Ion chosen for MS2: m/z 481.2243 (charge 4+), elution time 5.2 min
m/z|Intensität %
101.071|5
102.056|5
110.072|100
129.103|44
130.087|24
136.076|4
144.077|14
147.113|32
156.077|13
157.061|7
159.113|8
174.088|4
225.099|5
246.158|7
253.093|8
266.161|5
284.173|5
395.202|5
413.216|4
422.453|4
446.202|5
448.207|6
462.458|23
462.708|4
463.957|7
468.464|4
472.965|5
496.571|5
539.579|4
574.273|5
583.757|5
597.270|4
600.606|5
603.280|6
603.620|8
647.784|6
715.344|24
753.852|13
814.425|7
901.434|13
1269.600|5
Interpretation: NSSQHSVGSHSVSSQEHK
Posterior probability: 0.90
Chemical formula: C76H120N28O31
Calculated mass: 1920.8674 Da
Share of listed intensity explained: 63%
Cleavages seen: 8 of 17
Taxon: Plasmodium falciparum
Precursor neutral mass: 1920.868 Da
Order taken from the database: S3-H10, S11-V12, S14-Q15
Peak assignments: Q immonium = 101.071, E immonium = 102.056, H immonium = 110.072, y1-H2O = 129.103, y1-NH3 = 130.087, y1 = 147.113, a2 = 174.088, internal HS = 225.099, y2-H2O = 266.161, y2 = 284.173, y3-H2O = 395.202, y3 = 413.216, y16 3+ = 574.273, y17 3+ = 603.280, b13 2+ = 647.784, y6 = 715.344, y8 = 901.434

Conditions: The sample was taken from Plasmodium falciparum 3D7. Conditions of this sample: strain: 3D7; material: gametocytes; extract: acid-extracted histones, in-gel digest. Protease: trypsin. Analysis was carried out on Q Exactive Plus.